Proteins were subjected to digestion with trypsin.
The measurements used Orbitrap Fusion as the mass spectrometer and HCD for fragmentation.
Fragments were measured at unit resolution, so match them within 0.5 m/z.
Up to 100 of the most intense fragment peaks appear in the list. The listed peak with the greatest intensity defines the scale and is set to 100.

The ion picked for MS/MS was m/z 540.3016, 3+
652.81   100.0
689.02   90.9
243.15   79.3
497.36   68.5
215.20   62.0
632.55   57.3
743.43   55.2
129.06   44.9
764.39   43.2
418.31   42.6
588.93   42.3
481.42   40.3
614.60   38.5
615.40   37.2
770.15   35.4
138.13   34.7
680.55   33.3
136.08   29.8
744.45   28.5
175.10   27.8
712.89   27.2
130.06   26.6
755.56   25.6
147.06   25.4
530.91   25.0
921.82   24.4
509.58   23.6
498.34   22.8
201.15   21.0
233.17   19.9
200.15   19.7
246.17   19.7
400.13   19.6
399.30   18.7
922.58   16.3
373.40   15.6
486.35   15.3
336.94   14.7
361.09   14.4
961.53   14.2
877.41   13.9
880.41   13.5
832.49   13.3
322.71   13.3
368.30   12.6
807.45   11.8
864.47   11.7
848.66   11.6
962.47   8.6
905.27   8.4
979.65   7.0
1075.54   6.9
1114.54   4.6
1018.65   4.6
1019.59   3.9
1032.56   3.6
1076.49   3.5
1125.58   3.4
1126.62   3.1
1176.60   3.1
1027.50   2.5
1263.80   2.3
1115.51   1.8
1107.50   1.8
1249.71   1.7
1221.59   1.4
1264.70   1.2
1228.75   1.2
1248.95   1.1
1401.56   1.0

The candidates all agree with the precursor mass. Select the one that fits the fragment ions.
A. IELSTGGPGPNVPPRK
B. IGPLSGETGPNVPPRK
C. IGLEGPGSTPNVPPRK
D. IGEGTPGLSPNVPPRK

A fits best.

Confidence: 99%
Fragment assignments: [(129.06, "y1-H2O"), (147.06, "y1"), (215.20, "a2"), (243.15, "b2"), (400.13, "y3"), (481.42, "y9++"), (497.36, "y4"), (498.34, "y4 isotope"), (509.58, "y10++"), (588.93, "y12++"), (632.55, "y13++"), (689.02, "y14++"), (755.56, "b8"), (807.45, "y7"), (864.47, "y8"), (961.53, "y9"), (962.47, "y9 isotope"), (1018.65, "y10"), (1075.54, "y11"), (1076.49, "y11 isotope"), (1176.60, "y12"), (1263.80, "y13"), (1264.70, "y13 isotope")]